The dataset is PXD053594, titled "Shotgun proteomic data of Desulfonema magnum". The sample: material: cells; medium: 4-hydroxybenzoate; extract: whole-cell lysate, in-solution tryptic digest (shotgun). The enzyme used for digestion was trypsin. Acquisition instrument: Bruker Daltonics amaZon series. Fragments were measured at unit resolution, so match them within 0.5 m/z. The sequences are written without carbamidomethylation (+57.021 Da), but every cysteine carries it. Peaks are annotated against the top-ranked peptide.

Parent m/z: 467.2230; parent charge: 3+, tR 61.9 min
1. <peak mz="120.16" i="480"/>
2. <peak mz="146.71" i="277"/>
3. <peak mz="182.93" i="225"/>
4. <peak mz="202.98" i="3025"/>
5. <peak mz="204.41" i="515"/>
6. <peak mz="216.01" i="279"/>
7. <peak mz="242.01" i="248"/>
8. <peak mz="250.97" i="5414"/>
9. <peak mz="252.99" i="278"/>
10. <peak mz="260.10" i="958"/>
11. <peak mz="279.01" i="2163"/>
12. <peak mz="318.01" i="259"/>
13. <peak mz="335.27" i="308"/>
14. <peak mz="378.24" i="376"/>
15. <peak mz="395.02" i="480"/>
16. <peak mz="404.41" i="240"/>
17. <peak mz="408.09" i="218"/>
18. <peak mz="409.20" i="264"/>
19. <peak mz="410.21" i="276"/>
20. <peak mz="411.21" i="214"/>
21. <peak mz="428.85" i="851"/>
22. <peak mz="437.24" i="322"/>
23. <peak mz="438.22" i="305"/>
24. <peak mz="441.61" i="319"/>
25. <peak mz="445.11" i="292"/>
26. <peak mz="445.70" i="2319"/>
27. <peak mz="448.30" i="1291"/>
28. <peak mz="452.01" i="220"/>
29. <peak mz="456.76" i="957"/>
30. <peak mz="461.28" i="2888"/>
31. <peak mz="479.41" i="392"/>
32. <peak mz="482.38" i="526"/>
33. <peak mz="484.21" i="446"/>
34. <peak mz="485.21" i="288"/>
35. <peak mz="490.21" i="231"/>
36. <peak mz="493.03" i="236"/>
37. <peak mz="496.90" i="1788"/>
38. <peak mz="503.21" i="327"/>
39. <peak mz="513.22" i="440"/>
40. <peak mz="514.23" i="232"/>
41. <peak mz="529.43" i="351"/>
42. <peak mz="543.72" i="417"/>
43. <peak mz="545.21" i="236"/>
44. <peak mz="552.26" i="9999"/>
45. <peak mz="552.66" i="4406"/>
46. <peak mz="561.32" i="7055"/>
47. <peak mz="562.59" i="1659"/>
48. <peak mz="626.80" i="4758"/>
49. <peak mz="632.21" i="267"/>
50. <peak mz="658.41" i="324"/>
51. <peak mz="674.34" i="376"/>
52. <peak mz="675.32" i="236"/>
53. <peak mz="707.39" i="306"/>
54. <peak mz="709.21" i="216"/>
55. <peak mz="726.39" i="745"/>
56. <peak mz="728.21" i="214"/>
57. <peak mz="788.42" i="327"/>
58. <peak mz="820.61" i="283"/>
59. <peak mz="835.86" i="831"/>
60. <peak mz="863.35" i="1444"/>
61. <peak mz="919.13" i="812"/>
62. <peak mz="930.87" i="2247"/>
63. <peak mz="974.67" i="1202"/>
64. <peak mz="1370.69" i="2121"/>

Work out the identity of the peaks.
a2 = 250.97, b2 = 279.01, y3 = 335.27, b3 = 408.09, y4 = 448.30, prec-H2O+++ = 461.28, y8++ = 496.90, y9-H2O++ = 552.26, y9++ = 561.32, y10++ = 626.80, b5 = 674.34, y6 = 726.39, y7 = 863.35

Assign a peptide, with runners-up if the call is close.
- FMEEHYDLTSK (0.99)

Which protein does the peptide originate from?
Cytidylate kinase-like family protein (dnm_095300, A0A975BYP2), residues 138 to 148.